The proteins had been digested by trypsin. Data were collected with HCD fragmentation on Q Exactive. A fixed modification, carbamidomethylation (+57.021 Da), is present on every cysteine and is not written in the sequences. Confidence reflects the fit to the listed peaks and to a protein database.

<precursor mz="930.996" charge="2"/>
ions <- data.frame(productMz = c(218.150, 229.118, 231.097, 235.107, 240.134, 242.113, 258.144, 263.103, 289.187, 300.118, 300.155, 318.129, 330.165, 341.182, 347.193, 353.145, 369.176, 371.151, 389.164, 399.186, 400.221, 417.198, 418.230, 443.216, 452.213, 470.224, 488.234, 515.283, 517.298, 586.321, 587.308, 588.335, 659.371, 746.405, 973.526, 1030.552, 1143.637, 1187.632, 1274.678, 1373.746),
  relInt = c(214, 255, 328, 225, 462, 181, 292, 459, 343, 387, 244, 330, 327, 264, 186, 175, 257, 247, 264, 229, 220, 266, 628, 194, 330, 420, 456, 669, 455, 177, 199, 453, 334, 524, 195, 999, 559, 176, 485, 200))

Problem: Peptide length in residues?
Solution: It has 19 residues.

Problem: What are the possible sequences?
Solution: VASTEVMLGNLSAAVEAAK (0.99)

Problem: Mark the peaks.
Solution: 1030.552 y11, 418.230 y4, 1143.637 y12, 746.405 y8, 1274.678 y13, 240.134 b3-H2O, 488.234 b5, 517.298 y5, 588.335 y6, 470.224 b5-H2O, 300.118 STE-H2O internal, 289.187 y3, 659.371 y7, 318.129 STE internal, 231.097 TE internal, 330.165 TEV internal, 258.144 b3, 417.198 STEV internal, 341.182 b4-H2O, 389.164 ASTE internal, 229.118 EV internal, 300.155 AVE internal, 400.221 y4-H2O, 218.150 y2, 1373.746 y14, 587.308 b6, 973.526 y10

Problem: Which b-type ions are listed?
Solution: b3, b5 and b6.

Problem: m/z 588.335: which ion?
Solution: Peak m/z 588.335 -> y6: the last 6 residues (AVEAAK), charge 1+.